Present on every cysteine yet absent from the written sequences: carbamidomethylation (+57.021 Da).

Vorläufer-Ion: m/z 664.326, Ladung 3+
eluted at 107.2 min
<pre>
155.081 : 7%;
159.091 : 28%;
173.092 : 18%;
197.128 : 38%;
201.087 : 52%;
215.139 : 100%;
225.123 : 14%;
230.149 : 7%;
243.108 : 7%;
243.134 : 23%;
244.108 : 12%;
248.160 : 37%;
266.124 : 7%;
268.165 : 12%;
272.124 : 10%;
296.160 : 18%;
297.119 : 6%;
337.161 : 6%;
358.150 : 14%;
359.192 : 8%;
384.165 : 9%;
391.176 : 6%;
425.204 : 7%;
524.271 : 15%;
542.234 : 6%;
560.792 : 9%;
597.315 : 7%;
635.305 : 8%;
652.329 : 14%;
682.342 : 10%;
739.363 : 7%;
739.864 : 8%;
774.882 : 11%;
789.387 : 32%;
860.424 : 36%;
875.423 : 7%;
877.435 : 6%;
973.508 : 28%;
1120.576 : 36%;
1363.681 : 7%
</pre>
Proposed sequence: ELAEANGWFLAHQFETK (confidence 0.99)
Mods: none
Elemental formula: C92H131N23O27
Theoretical neutral mass: 1989.9585 Da
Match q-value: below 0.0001
Protein: Cysteine synthase B (cysK, Q5LR83)
Protein's organism: Ruegeria pomeroyi
Peak annotations: a2 = 215.14, internal AE = 201.09, y2 = 248.16, y7 = 860.42, y9 = 1120.58, y6 = 789.39, y8 = 973.51, imm. W = 159.09, b2 = 243.13, internal AE-CO = 173.09, b3-H2O = 296.16, y4 = 524.27, internal NGW = 358.15, b2-H2O = 225.12, y5 = 652.33, internal GW = 244.11, y13++ = 774.88, y11++ = 682.34, internal AEA = 272.12, y9++ = 560.79, y12++ M+1 = 739.86, y5-NH3 = 635.31, y3-H2O = 359.19, y12++ = 739.36, internal ANG = 243.11, y11 = 1363.68, internal HQ = 266.12, y2-H2O = 230.15, b4-H2O = 425.20, internal HQFE = 542.23, internal AHQ = 337.16, internal GWF = 391.18

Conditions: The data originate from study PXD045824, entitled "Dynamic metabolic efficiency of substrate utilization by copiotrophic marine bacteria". Organisms in this study: Alteromonas macleodii and Ruegeria pomeroyi DSS-3. The enzyme used for digestion was trypsin. Instrument of acquisition: Orbitrap Fusion.